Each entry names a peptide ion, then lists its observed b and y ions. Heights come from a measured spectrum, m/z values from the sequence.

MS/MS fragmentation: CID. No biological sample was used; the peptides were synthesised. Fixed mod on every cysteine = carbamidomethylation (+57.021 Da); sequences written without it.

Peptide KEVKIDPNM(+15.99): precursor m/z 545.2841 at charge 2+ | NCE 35
166.053	2% (y1)
258.145	2% (b2)
280.096	4% (y2)
357.213	7% (b3)
377.149	96% (y3)
405.740	4% (b7 2+)
462.761	14% (b8 2+)
481.237	2% (y8 2+)
485.308	12% (b4)
492.176	43% (y4)
598.392	22% (b5)
605.260	6% (y5)
713.419	100% (b6)
733.355	13% (y6)
832.423	24% (y7)
924.515	12% (b8)
961.466	35% (y8)

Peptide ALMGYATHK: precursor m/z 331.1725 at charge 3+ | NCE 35
185.128	10% (b2)
338.674	3% (y6 2+)
404.195	100% (y7 2+)
456.257	2% (y4)
460.737	9% (y8 2+)

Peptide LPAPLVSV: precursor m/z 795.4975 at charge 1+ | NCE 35
282.181	7% (b3)
304.187	5% (y3)
379.234	23% (b4)
492.318	21% (b5)
514.324	100% (y5)
585.361	14% (y6)
591.386	100% (b6)
678.419	25% (b7)
682.413	13% (y7)

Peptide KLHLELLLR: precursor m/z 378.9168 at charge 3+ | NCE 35
175.119	11% (y1)
201.147	8% (y3 2+)
242.186	3% (b2)
246.668	5% (b4 2+)
257.689	16% (y4 2+)
288.203	63% (y2)
311.190	34% (b5 2+)
367.732	71% (b6 2+)
401.287	68% (y3)
424.274	13% (b7 2+)
447.282	8% (y7 2+)
492.329	5% (b4)
503.824	26% (y8 2+)
514.371	100% (y4)
621.372	5% (b5)
643.414	18% (y5)
756.498	5% (y6)

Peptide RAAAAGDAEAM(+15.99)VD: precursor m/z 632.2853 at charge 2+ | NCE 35
233.113	5% (y2)
299.183	2% (b3)
370.220	3% (b4)
380.149	4% (y3)
441.257	4% (b5)
442.715	4% (b10 2+)
451.186	6% (y4)
498.278	3% (b6)
516.232	33% (b11 2+)
565.767	100% (b12 2+)
580.228	3% (y5)
613.305	8% (b7)
651.265	2% (y6)
684.342	7% (b8)
813.385	12% (b9)
823.314	3% (y8)
884.422	9% (b10)
894.351	3% (y9)
1031.458	24% (b11)